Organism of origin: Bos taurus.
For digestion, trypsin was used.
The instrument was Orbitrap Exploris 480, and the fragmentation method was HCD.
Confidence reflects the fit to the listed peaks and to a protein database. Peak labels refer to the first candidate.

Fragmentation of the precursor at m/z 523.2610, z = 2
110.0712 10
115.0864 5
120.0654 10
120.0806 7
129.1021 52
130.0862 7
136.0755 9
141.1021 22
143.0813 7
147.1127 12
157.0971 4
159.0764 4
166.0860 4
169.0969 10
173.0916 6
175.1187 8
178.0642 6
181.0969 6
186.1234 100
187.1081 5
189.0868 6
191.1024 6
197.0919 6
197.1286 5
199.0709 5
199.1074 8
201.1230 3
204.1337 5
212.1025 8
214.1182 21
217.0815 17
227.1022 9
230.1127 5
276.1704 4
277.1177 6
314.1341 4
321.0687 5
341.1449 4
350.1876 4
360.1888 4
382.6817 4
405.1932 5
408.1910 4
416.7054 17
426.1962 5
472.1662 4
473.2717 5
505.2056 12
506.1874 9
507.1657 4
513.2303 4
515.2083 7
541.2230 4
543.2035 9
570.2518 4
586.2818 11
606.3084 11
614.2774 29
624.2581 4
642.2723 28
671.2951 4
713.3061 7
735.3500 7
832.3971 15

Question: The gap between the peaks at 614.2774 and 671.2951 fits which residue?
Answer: Observed difference: 57.0177. Matching residue: glycine (G). Residue mass: 57.0215.

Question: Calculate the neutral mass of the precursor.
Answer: The expression (m/z − 1.00728) × 2 evaluates to 1044.507 Da.

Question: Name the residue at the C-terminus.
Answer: D, aspartate.

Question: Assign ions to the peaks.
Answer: 606.3084 -> y6, 735.3500 -> y7, 832.3971 -> y8, 416.7054 -> y8^2, 214.1182 -> b2, 614.2774 -> b6, 671.2951 -> b7, 408.1910 -> y8-NH3^2, 197.0919 -> b2-NH3, 186.1234 -> a2, 586.2818 -> a6, 314.1341 -> int(PES), 341.1449 -> int(NPE), 360.1888 -> int(SSGK)

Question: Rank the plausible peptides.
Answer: VNPESSGKID [high, 98%]